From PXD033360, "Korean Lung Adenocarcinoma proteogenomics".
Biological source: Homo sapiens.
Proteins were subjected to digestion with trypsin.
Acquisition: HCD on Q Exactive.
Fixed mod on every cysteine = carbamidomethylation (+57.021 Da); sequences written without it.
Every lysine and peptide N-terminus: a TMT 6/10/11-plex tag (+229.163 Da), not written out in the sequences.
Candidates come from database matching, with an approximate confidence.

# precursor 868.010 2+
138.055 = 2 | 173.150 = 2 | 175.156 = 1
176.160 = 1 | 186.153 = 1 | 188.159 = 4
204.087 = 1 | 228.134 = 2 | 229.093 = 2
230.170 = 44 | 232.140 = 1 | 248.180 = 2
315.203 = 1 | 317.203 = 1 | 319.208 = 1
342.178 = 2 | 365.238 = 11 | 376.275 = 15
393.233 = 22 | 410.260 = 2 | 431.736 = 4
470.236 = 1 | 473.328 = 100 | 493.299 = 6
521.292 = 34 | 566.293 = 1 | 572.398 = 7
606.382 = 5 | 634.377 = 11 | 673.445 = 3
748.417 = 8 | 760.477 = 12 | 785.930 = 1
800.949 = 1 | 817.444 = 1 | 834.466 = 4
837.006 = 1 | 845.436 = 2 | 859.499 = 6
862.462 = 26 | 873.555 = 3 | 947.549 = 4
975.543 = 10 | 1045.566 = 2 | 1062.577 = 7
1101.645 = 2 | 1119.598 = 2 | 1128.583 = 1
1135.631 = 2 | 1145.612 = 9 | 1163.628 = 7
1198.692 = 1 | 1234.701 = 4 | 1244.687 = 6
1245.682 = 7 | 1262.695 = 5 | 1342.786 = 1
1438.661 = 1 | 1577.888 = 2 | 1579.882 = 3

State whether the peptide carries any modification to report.
No reportable modification.

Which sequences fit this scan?
1) YQINNISTVPK [0.99]

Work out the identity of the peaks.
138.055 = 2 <?> | 173.150 = 2 <?> | 175.156 = 1 <?>
176.160 = 1 <?> | 186.153 = 1 <?> | 188.159 = 4 <?>
204.087 = 1 <?> | 228.134 = 2 <IN internal> | 229.093 = 2 <NN internal>
230.170 = 44 <whole tag> | 232.140 = 1 <?> | 248.180 = 2 <?>
315.203 = 1 <?> | 317.203 = 1 <?> | 319.208 = 1 <?>
342.178 = 2 <INN internal> | 365.238 = 11 <a1> | 376.275 = 15 <y1>
393.233 = 22 <b1> | 410.260 = 2 <?> | 431.736 = 4 <?>
470.236 = 1 <QINN internal> | 473.328 = 100 <y2> | 493.299 = 6 <a2>
521.292 = 34 <b2> | 566.293 = 1 <?> | 572.398 = 7 <y3>
606.382 = 5 <a3> | 634.377 = 11 <b3> | 673.445 = 3 <y4>
748.417 = 8 <b4> | 760.477 = 12 <y5> | 785.930 = 1 <?>
800.949 = 1 <?> | 817.444 = 1 <?> | 834.466 = 4 <a5>
837.006 = 1 <?> | 845.436 = 2 <b5-NH3> | 859.499 = 6 <p-NH3++>
862.462 = 26 <b5> | 873.555 = 3 <y6> | 947.549 = 4 <a6>
975.543 = 10 <b6> | 1045.566 = 2 <?> | 1062.577 = 7 <b7>
1101.645 = 2 <y8> | 1119.598 = 2 <?> | 1128.583 = 1 <?>
1135.631 = 2 <a8> | 1145.612 = 9 <b8-H2O> | 1163.628 = 7 <b8>
1198.692 = 1 <?> | 1234.701 = 4 <a9> | 1244.687 = 6 <b9-H2O>
1245.682 = 7 <b9-H2O isotope> | 1262.695 = 5 <b9> | 1342.786 = 1 <y10>
1438.661 = 1 <?> | 1577.888 = 2 <?> | 1579.882 = 3 <?>